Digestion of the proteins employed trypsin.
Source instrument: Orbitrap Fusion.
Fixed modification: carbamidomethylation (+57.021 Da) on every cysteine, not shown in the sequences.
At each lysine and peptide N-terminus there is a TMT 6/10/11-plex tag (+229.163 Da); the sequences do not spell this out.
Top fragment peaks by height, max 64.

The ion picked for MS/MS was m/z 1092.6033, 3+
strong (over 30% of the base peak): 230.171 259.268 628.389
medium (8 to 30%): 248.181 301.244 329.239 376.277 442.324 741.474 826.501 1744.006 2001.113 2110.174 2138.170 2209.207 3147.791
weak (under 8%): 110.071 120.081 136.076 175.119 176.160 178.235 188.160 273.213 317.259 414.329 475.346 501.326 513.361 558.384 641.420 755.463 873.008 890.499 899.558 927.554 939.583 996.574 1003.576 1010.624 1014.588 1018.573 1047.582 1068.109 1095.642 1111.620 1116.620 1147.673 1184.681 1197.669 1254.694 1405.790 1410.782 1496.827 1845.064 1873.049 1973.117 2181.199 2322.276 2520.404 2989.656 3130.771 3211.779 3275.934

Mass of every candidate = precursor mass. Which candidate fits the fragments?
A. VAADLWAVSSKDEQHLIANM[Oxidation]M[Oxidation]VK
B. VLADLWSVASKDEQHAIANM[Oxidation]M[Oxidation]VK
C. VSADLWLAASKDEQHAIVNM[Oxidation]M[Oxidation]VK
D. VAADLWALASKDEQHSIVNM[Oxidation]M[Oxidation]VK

B - VLADLWSVASKDEQHAIANM[Oxidation]M[Oxidation]VK.

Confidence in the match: highly likely, 90%
Matched peaks:
immonium H	110.07
tag ion	230.17
a1	301.24
b1	329.24
y1	376.28
a2	414.33
b2	442.32
y2	475.35
b3	513.36
y3-CH4SO	558.38
b4	628.39
b5	741.47
y6-CH4SO	890.50
a6	899.56
b6	927.55
b7-H2O	996.57
b7	1014.59
b8-H2O	1095.64
b9	1184.68
b12	1744.01
a13	1845.06
b13	1873.05
a14	1973.12
b14	2001.11
a15	2110.17
b15	2138.17
a16	2181.20
b16	2209.21
b17	2322.28